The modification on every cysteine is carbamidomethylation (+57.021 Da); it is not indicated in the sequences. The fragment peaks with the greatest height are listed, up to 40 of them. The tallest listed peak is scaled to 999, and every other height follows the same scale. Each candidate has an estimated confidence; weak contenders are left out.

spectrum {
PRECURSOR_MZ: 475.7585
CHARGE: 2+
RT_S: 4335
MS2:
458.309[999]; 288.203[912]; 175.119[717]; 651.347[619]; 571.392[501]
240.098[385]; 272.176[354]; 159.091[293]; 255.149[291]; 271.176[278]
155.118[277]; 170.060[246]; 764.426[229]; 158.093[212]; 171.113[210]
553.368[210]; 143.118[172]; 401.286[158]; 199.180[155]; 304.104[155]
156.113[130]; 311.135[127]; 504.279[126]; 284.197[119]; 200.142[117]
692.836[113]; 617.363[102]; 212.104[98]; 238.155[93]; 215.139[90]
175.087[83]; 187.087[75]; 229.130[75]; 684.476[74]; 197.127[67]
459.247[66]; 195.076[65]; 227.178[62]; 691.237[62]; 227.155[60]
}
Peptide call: WLFSEIR
Estimated confidence: secure
Monoisotopic mass: 949.5022 Da | Precursor error: +0.3 ppm | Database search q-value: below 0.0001 | Source protein: Lipopolysaccharide-responsive and beige-like anchor protein (LRBA, A0A3Q1MGD3) | Residues: 2122-2128 | Protein's organism: Bos taurus | Measured neutral mass: 949.502 Da
Annotated peaks: 175.12 = y1 | 288.20 = y2 | 504.28 = y4 | 651.35 = y5 | 764.43 = y6 | 158.09 = y1-NH3 | 271.18 = y2-NH3 | 272.18 = a2 | 159.09 = immonium W

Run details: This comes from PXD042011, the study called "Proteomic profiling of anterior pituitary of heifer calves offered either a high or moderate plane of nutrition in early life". The sample derives from Bos taurus. Sample details: material: anterior pituitary; time: 21 weeks of age. Digestion: trypsin. How were the spectra acquired? On Q Exactive HF, using HCD.